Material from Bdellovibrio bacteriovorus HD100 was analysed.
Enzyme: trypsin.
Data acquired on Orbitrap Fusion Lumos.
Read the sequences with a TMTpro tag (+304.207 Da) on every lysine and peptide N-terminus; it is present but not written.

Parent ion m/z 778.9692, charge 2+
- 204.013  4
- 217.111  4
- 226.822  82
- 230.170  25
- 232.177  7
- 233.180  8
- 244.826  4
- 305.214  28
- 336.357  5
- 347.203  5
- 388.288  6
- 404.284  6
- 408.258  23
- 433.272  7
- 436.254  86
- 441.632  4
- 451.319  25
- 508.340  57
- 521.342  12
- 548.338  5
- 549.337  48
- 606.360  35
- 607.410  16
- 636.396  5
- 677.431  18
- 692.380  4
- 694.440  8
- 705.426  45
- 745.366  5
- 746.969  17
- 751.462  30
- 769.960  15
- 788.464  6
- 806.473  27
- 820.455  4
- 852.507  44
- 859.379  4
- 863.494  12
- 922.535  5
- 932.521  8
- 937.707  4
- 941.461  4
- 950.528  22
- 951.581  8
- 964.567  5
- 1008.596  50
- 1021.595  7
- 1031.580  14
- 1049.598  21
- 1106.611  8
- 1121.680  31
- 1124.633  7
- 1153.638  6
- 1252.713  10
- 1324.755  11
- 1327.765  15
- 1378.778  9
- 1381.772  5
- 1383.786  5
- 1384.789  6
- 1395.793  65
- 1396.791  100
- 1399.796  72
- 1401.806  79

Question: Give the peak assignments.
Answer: y1 +K (451.319), y2 +G (508.340), y3 +V (607.410), y4 +S (694.440), y5 +G (751.462), y6 +T (852.507), y7 +V (951.581), y8 +G (1008.596), y9 +I (1121.680), b1 +M (436.254), b2 +I (549.337), b3 +G (606.360), b4 +V (705.426), b5 +T (806.473), b6 +G (863.494), b7 +S (950.528), b8 +V (1049.598), b9 +G (1106.611), b5-H2O (788.464), b7-H2O (932.521), b8-H2O (1031.580), a1 (408.258), a2 (521.342), a4 (677.431), a7 (922.535), a8 (1021.595), precursor-H2O^2 (769.960), tag ion (305.214)

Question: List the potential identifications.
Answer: MIGVTGSVGK [secure, 99%]

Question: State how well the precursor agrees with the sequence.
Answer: Calc. m/z 778.9699, error -0.9 ppm.

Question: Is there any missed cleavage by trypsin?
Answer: No.

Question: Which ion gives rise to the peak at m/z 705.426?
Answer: The peak at m/z 705.426 belongs to b4, i.e. the first 4 residues (MIGV), charge 1+.